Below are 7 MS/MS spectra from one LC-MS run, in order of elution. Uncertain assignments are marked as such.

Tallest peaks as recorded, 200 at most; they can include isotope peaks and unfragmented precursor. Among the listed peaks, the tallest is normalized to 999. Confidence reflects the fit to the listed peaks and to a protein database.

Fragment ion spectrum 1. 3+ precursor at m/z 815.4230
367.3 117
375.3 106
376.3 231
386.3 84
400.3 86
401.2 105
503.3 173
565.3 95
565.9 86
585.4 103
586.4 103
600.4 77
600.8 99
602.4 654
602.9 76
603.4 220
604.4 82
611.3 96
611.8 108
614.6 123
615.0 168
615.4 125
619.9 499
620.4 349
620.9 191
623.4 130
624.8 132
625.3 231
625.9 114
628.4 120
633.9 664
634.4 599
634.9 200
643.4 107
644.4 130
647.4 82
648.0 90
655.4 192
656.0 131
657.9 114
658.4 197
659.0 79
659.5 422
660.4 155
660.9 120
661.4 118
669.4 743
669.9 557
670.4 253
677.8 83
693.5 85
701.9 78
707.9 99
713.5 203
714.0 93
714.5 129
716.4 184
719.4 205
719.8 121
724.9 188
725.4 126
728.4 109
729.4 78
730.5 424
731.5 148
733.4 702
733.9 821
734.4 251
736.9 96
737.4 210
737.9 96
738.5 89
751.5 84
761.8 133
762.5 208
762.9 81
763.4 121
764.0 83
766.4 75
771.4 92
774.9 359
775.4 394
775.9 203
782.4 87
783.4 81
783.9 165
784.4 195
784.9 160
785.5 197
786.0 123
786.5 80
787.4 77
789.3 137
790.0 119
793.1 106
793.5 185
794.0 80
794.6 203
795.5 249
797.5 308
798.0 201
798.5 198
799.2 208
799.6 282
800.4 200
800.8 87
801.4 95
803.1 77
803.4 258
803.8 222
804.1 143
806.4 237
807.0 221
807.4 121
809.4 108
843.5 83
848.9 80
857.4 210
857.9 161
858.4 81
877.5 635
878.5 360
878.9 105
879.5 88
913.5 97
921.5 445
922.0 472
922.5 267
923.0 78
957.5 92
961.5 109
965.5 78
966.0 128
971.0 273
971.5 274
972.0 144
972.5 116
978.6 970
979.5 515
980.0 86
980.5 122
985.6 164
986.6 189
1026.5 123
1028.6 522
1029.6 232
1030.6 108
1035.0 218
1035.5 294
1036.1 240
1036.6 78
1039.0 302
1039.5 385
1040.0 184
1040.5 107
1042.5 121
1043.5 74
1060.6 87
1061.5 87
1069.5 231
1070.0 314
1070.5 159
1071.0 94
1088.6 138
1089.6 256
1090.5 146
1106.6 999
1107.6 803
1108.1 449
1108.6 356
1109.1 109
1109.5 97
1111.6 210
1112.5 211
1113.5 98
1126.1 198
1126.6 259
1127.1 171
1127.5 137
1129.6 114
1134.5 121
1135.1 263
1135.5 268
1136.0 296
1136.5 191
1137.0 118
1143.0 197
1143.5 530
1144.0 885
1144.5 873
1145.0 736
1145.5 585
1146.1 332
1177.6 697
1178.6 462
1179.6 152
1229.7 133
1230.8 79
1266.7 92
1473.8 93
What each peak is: 375.3 -> y3, 503.3 -> y4, 602.4 -> y5, 730.5 -> y6, 877.5 -> y7, 978.6 -> y8, 1106.6 -> y9, 1177.6 -> y10, 657.9 -> y11++, 965.5 -> y16++, 1039.5 -> y17++, 367.3 -> b1, 985.6 -> b5, 1042.5 -> b6, 1129.6 -> b7, 1266.7 -> b8, 633.9 -> b8++, 669.4 -> b9++, 733.4 -> b10++, 783.9 -> b11++, 857.4 -> b12++, 921.5 -> b13++, 971.0 -> b14++, 1035.0 -> b15++, 1135.1 -> b17++, 782.4 -> b4-NH3, 1111.6 -> b7-H2O, 1112.5 -> b7-NH3, 731.5 -> y6 isotope, 878.5 -> y7 isotope, 979.5 -> y8 isotope, 1043.5 -> b6 isotope, 1107.6 -> y9 isotope, 1113.5 -> b7-NH3 isotope, 1178.6 -> y10 isotope
Best candidate: (+229.16)-HFREWGSHAQTFQVQSIR picked at isotope +1
Assignment confidence: 80%
Close rivals: (+229.16)-HFREWGSHAQTFQ(+0.98)VQSIR (10%)
The 1 Da shift has two readings: isotope or deamidation.
Source protein: Beta-crystallin A4 (CRYBA4, P11842)

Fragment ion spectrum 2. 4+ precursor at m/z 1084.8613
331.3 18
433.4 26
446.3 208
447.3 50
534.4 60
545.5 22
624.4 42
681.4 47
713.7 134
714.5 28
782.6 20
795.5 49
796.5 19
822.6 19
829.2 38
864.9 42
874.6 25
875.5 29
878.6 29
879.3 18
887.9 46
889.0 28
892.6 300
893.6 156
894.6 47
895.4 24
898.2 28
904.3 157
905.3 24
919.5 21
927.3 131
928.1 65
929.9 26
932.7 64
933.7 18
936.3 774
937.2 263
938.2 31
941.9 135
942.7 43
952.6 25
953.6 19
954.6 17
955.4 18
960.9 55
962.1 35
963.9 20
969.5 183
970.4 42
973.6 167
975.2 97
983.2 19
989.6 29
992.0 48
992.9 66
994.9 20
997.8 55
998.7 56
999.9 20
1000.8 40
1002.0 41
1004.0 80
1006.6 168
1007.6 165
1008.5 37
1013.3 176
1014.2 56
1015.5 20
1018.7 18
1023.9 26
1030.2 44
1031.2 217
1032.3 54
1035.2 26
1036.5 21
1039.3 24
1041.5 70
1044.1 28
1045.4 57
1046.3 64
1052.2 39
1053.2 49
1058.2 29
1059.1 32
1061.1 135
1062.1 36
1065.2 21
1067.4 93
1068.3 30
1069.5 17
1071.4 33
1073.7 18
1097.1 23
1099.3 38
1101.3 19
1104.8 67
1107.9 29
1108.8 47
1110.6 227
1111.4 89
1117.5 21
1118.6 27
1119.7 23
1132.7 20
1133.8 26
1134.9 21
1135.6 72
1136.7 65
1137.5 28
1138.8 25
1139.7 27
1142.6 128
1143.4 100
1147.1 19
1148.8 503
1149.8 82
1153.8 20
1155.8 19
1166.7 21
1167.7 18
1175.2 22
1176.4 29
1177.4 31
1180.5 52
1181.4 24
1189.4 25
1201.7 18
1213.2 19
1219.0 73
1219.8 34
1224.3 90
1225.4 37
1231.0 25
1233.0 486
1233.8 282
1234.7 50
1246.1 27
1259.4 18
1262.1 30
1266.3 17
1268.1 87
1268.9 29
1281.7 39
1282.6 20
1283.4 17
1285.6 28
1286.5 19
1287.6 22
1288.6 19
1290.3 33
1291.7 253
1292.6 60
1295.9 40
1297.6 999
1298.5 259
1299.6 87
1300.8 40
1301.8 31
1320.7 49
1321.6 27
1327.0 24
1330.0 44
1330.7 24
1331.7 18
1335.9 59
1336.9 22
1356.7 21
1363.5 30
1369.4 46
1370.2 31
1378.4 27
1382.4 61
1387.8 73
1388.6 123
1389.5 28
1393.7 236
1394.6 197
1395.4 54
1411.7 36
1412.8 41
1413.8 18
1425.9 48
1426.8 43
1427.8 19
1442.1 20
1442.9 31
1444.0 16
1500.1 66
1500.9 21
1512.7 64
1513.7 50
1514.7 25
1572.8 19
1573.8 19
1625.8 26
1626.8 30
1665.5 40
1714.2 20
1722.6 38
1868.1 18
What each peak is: 433.4 -> y2, 534.4 -> y3, 681.4 -> y4, 795.5 -> y5, 892.6 -> y6, 1006.6 -> y7, 1135.6 -> y8, 1512.7 -> y11, 1625.8 -> y12, 1233.0 -> y17++, 446.3 -> b2, 936.3 -> b13++, 904.3 -> b18+++, 941.9 -> b19+++, 1013.3 -> b21+++, 1067.4 -> b22+++, 1110.6 -> b23+++, 1393.7 -> y10-H2O, 927.3 -> b13-H2O++, 1268.1 -> b27+++ or y27+++, 447.3 -> b2 isotope, 796.5 -> y5 isotope, 893.6 -> y6 isotope, 1136.7 -> y8 isotope, 1394.6 -> y10-H2O isotope, 1513.7 -> y11 isotope, 1626.8 -> y12 isotope
Best candidate: (+229.16)-TDSLSSLRPIK(+229.16)VDSQEHK(+229.16)ITLYENPNFTGK(+229.16) picked at isotope +2
Assignment confidence: 55%
Close rivals: (+229.16)-TDSLSSLRPIK(+229.16)VDSQEHK(+229.16)ITLYEN(+0.98)PNFTGK(+229.16) picked at isotope +1 (25%); (+229.16)-TDSLSSLRPIK(+229.16)VDSQ(+0.98)EHK(+229.16)ITLYENPNFTGK(+229.16) picked at isotope +1 (15%); (+229.16)-TDSLSSLRPIK(+229.16)VDSQEHK(+229.16)ITLYENPN(+0.98)FTGK(+229.16) picked at isotope +1 (5%)
The 1 Da shift has two readings: isotope or deamidation.
Source protein: Beta-crystallin B2 (CRYBB2, P02522)

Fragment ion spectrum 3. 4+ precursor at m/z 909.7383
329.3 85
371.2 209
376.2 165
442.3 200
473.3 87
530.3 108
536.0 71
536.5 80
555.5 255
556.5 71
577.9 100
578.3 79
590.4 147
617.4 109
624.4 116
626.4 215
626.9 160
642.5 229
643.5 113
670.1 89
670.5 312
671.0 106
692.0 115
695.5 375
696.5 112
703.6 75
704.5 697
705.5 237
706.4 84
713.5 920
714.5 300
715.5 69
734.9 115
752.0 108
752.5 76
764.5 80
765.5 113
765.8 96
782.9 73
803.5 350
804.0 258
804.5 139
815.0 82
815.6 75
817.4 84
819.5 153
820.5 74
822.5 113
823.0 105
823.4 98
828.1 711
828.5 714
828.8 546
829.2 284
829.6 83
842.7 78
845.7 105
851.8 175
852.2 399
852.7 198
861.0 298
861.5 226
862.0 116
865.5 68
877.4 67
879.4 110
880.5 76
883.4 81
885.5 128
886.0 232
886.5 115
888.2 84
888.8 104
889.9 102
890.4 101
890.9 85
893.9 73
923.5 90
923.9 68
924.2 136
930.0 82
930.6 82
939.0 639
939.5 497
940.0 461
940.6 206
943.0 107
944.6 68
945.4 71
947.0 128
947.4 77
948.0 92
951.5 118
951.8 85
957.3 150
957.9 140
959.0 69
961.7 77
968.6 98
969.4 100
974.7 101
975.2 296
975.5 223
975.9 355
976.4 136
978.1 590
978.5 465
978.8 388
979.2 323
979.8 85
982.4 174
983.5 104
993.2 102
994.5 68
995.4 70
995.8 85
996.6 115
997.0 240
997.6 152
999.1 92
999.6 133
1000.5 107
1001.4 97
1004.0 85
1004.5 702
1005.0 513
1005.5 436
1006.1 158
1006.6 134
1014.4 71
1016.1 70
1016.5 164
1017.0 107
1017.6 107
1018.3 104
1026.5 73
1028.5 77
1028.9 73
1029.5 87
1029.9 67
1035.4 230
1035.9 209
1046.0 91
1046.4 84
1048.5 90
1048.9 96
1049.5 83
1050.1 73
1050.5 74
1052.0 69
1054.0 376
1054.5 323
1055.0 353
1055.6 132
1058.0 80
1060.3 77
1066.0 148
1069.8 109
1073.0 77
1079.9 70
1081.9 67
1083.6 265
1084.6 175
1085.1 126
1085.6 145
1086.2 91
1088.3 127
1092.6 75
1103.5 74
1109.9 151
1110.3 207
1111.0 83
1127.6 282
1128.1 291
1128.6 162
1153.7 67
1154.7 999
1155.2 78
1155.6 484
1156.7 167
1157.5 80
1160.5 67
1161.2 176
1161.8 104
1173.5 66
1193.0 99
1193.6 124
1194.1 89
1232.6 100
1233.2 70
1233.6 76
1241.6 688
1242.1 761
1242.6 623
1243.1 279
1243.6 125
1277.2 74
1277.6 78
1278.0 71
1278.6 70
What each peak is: 376.2 -> y1, 590.4 -> y3, 704.5 -> y4, 819.5 -> y5, 982.4 -> y6, 803.5 -> y9++, 1004.5 -> y13++, 1054.0 -> y14++, 1241.6 -> y17++, 828.1 -> y17+++, 329.3 -> b1, 442.3 -> b2, 555.5 -> b3, 642.5 -> b4, 713.5 -> b5, 968.6 -> b8, 1083.6 -> b9, 1154.7 -> b10, 765.5 -> b13++, 815.0 -> b14++, 978.1 -> b23+++, 695.5 -> b5-H2O, 556.5 -> b3 isotope, 643.5 -> b4 isotope, 696.5 -> b5-H2O isotope, 705.5 -> y4 isotope, 714.5 -> b5 isotope, 820.5 -> y5 isotope, 983.5 -> y6 isotope, 1084.6 -> b9 isotope
Best candidate: (+229.16)-VIISAPSADAPMFVMGVNHEK(+229.16)YN(+0.98)NTLK(+229.16) picked at isotope +1
Assignment confidence: 45%
Close rivals: (+229.16)-VIISAPSADAPMFVMGVNHEK(+229.16)YNN(+0.98)TLK(+229.16) picked at isotope +1 (35%)

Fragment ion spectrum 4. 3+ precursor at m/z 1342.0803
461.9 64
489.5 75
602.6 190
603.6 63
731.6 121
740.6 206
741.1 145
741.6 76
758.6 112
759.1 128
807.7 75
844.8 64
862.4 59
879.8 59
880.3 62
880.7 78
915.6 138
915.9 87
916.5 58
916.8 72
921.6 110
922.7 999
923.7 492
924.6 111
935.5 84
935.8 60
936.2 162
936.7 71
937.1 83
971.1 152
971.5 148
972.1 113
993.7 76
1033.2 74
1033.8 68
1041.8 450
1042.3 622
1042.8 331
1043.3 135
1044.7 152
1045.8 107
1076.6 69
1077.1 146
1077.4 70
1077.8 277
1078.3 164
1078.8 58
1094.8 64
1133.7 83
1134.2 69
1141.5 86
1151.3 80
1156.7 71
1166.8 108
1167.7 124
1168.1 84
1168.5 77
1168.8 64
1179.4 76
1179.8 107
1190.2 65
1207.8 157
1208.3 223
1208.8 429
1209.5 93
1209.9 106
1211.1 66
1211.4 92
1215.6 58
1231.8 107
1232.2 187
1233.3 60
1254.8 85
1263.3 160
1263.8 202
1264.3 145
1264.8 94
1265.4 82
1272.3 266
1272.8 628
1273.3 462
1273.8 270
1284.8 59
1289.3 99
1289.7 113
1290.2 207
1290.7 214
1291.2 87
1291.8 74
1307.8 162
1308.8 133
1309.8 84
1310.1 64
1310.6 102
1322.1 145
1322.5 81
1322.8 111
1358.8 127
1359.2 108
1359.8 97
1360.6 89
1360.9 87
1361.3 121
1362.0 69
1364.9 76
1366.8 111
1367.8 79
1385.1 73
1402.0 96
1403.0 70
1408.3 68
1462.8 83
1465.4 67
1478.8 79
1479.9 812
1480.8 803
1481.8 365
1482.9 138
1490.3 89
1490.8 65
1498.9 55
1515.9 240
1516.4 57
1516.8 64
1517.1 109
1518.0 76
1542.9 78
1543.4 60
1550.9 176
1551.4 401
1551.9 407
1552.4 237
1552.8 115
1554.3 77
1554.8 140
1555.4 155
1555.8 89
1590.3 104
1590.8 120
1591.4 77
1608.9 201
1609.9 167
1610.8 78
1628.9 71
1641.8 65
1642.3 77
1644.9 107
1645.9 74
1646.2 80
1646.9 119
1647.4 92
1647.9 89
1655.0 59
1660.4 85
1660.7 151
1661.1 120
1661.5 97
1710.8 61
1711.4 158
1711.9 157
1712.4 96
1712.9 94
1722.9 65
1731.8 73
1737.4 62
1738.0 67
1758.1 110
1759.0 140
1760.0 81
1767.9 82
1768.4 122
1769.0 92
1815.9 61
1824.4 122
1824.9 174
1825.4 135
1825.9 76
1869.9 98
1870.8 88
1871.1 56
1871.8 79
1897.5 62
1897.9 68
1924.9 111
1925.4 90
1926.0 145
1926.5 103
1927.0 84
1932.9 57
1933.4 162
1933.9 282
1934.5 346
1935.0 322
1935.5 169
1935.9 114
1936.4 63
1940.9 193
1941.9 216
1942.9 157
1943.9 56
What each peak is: 489.5 -> y2, 602.6 -> y3, 731.6 -> y4, 844.8 -> y5, 915.6 -> y6, 1044.7 -> y7, 1402.0 -> y8, 1644.9 -> y10, 1758.1 -> y11, 1042.3 -> y14++, 1151.3 -> y16++, 1179.8 -> y17++, 1208.3 -> y18++, 1272.8 -> y19++, 1358.8 -> y21++, 1408.3 -> y22++, 1465.4 -> y23++, 1551.4 -> y25++, 807.7 -> b3, 922.7 -> b4, 1094.8 -> b6, 1307.8 -> b8, 1364.9 -> b9, 1479.9 -> b10, 740.6 -> b10++, 1722.9 -> b13, 1869.9 -> b14, 935.5 -> b14++, 1940.9 -> b15, 971.1 -> b15++, 1077.1 -> b17++, 1133.7 -> b18++, 1190.2 -> b19++, 1254.8 -> b20++, 1490.3 -> b22++, 1554.8 -> b23++, 1590.3 -> b24++, 1646.9 -> b25++, 1711.4 -> b26++, 1767.9 -> b27++, 1462.8 -> b10-NH3, 1515.9 -> y9 or y24++, 1608.9 -> b11 or y26++, 603.6 -> y3 isotope, 923.7 -> b4 isotope, 1045.8 -> y7 isotope, 1308.8 -> b8 isotope, 1403.0 -> y8 isotope, 1480.8 -> b10 isotope, 1645.9 -> y10 isotope, 1870.8 -> b14 isotope, 1941.9 -> b15 isotope
Best candidate: (+229.16)-YGK(+229.16)DATNVGDEGGFAPN(+0.98)ILENK(+229.16)EALELLK(+229.16) picked at isotope +1
Assignment confidence: 85%
Close rivals: n/a
Source protein: Alpha-enolase (ENO1, Q9XSJ4)

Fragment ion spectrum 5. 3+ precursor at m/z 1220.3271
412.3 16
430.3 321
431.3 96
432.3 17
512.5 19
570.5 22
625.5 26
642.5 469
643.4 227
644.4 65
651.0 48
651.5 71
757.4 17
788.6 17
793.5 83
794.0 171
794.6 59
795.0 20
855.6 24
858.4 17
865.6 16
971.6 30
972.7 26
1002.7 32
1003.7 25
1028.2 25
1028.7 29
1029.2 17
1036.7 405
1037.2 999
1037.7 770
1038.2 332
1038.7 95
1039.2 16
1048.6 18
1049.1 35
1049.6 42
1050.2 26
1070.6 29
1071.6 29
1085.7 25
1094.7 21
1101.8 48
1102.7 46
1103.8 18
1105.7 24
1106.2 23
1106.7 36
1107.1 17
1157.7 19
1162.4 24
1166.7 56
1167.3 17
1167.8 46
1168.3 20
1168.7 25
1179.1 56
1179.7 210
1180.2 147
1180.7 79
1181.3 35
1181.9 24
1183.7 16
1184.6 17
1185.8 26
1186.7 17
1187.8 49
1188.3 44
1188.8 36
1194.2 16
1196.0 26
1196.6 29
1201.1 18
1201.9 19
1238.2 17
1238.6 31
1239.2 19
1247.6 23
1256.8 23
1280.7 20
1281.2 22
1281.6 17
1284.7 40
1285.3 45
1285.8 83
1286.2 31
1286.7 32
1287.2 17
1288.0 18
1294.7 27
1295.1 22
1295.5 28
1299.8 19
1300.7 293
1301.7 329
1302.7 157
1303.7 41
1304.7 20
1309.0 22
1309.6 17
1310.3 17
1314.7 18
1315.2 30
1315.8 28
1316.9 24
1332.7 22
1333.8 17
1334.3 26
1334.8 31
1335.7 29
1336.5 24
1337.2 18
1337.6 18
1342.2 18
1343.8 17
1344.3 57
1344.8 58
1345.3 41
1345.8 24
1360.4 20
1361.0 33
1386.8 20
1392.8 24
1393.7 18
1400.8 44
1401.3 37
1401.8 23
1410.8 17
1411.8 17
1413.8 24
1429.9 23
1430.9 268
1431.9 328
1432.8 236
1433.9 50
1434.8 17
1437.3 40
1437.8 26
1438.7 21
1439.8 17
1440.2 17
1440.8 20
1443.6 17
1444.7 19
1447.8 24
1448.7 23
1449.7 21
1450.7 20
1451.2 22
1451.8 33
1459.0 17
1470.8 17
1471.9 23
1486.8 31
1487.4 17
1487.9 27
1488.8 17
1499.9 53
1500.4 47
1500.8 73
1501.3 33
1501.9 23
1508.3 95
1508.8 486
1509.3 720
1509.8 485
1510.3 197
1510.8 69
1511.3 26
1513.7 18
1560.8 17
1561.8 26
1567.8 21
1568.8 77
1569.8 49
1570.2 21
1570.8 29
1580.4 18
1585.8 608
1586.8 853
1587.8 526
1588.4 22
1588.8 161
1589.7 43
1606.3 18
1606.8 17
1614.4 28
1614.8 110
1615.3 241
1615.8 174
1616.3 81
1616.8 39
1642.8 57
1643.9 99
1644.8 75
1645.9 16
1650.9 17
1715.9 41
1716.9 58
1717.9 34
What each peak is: 430.3 -> y4, 642.5 -> y6, 971.6 -> y9, 1070.6 -> y10, 1447.8 -> y13, 1036.7 -> y17++, 1301.7 -> b9, 1471.9 -> b11, 1586.8 -> b12, 794.0 -> b12++, 1509.3 -> b23++, 1615.3 -> b25++, 1430.9 -> y13-NH3, 1285.8 -> b19-H2O++, 431.3 -> y4 isotope, 643.4 -> y6 isotope, 1302.7 -> b9 isotope, 1448.7 -> y13 isotope, 1587.8 -> b12 isotope
Best candidate: (+229.16)-N(+0.98)RPTSITWDGLDPGK(+229.16)LYTLVLTDPDAPSR picked at isotope +1
Assignment confidence: 80%
Close rivals: n/a

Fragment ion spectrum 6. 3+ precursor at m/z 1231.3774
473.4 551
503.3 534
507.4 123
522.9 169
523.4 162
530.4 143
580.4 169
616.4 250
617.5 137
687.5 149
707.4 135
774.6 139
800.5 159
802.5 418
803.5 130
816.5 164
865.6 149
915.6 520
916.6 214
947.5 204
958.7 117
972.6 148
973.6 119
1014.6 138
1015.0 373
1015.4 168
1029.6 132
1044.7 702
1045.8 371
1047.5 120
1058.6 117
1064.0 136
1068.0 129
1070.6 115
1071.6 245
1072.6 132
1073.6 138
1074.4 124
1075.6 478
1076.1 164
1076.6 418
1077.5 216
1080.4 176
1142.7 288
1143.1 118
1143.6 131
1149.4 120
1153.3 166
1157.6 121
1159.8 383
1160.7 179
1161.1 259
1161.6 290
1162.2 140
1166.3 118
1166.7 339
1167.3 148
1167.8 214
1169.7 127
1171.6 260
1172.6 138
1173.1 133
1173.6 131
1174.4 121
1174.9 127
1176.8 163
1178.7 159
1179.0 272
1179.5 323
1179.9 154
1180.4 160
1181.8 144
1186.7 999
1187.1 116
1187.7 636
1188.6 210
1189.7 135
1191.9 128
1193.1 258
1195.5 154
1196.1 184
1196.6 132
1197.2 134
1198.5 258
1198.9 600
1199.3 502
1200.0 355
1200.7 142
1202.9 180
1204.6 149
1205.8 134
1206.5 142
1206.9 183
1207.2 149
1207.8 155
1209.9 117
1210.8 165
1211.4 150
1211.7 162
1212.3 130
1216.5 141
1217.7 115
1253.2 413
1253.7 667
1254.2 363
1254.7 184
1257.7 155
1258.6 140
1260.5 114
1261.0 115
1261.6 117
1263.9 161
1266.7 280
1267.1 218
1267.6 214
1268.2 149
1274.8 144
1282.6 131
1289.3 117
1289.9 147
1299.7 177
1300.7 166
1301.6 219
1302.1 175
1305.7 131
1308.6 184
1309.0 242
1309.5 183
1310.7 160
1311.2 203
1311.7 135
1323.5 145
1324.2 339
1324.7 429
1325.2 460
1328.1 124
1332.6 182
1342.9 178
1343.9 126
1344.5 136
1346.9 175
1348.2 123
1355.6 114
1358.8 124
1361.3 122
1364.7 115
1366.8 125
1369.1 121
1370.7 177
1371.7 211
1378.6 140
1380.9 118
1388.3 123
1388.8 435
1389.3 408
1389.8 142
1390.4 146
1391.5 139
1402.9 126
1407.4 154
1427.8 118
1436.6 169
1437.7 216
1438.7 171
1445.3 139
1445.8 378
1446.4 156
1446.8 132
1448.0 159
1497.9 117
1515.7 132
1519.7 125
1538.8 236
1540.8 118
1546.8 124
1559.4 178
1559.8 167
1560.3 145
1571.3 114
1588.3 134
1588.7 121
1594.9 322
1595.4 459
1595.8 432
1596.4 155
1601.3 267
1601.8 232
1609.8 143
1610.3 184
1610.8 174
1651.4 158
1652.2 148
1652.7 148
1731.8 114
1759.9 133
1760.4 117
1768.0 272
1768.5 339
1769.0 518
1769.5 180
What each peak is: 473.4 -> y2, 687.5 -> y4, 1044.7 -> y5, 1159.8 -> y6, 1274.8 -> y7, 1253.7 -> y16++, 1388.8 -> y19++, 1445.8 -> y20++, 1595.4 -> y22++, 1652.7 -> y23++, 503.3 -> b3, 616.4 -> b4, 802.5 -> b5, 915.6 -> b6, 972.6 -> b7, 1071.6 -> b8, 1186.7 -> b9, 1257.7 -> b10, 1370.7 -> b11, 1427.8 -> b12, 1768.0 -> b15, 1266.7 -> b19++, 1324.7 -> b20++, 803.5 -> b5 isotope, 916.6 -> b6 isotope, 1045.8 -> y5 isotope, 1072.6 -> b8 isotope, 1160.7 -> y6 isotope, 1258.6 -> b10 isotope
Best candidate: (+229.16)-GTDLWLGVDALGLNIYEK(+229.16)DDK(+229.16)LTPK(+229.16) picked at isotope +1
Assignment confidence: 75%
Close rivals: (+229.16)-GTDLWLGVDALGLN(+0.98)IYEK(+229.16)DDK(+229.16)LTPK(+229.16) (25%)
The 1 Da shift has two readings: isotope or deamidation.

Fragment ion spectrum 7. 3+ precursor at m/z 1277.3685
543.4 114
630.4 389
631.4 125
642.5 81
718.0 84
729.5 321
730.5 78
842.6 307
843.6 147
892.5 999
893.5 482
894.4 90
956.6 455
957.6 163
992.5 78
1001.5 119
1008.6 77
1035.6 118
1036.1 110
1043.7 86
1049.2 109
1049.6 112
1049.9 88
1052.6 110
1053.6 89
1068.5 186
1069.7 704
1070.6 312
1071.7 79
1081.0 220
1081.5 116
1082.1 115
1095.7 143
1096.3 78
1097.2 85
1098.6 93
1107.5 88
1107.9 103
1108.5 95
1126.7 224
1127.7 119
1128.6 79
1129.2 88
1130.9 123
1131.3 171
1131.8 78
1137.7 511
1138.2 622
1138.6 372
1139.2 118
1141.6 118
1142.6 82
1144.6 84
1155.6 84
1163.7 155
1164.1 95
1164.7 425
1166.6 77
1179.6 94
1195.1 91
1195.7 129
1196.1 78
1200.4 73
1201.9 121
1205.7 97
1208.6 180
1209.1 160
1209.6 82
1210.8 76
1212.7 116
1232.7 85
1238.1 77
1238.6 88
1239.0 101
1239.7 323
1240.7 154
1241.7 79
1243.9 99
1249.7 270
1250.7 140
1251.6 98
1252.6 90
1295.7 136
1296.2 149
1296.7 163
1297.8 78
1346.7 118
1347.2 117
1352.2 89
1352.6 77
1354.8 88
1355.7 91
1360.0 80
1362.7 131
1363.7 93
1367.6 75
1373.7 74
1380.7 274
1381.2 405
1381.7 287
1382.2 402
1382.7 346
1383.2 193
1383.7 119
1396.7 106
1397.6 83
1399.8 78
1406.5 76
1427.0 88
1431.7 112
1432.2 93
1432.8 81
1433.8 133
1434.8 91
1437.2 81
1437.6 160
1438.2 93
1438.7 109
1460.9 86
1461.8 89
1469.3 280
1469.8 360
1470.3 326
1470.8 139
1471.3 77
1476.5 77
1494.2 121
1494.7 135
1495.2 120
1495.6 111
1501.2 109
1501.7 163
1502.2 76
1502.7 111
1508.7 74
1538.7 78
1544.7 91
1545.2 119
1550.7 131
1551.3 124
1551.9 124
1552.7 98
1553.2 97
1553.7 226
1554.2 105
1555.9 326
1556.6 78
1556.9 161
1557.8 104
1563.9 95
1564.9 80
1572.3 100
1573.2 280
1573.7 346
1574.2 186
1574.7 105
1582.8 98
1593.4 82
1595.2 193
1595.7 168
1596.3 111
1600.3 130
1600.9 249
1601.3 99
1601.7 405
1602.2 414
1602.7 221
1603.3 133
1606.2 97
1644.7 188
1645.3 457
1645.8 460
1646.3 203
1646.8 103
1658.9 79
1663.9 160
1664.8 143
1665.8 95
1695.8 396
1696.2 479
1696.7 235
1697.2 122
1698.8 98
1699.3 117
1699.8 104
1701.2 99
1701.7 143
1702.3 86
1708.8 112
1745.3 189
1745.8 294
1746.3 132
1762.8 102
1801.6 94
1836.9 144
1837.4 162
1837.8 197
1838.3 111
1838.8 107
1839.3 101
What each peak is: 892.5 -> y8, 1249.7 -> y9, 1433.8 -> y11, 1663.9 -> y13, 1137.7 -> y19++, 1295.7 -> y23++, 1352.2 -> y24++, 1381.2 -> y25++, 630.4 -> b4, 729.5 -> b5, 842.6 -> b6, 956.6 -> b7, 1069.7 -> b8, 1126.7 -> b9, 1239.7 -> b10, 1555.9 -> b14, 1469.8 -> b25++, 1052.6 -> y17++ or b8-NH3, 631.4 -> b4 isotope, 730.5 -> b5 isotope, 843.6 -> b6 isotope, 893.5 -> y8 isotope, 957.6 -> b7 isotope, 1070.6 -> b8 isotope, 1127.7 -> b9 isotope, 1240.7 -> b10 isotope, 1250.7 -> y9 isotope, 1434.8 -> y11 isotope, 1664.8 -> y13 isotope
Best candidate: (+229.16)-AITDVINIGIGGSDLGPLMVTEALK(+229.16)PYSSEGPR picked at isotope +1
Assignment confidence: 90%
Close rivals: n/a
Source protein: Glucose-6-phosphate isomerase (GPI, Q3ZBD7)

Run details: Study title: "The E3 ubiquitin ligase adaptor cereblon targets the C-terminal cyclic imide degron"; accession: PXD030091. The study's record names Homo sapiens and Bos taurus. The study maps C-terminal cyclic imide post-translational modifications in proteins and tests whether the E3 ligase adaptor cereblon recognises them as degrons. Proteomes of tissues (red blood cells, bovine lens) and human cell lines were profiled by TMT-labelled quantitative proteomics to see how cereblon regulates these modifications globally. Recorded for this sample: material: eye lens; extract: tryptic peptides, high-pH reversed-phase fraction; fraction: 4. Protein digestion was performed with trypsin. Fragment spectra were generated by CID and measured on Orbitrap Fusion Lumos. Fragment tolerance: 0.5 m/z.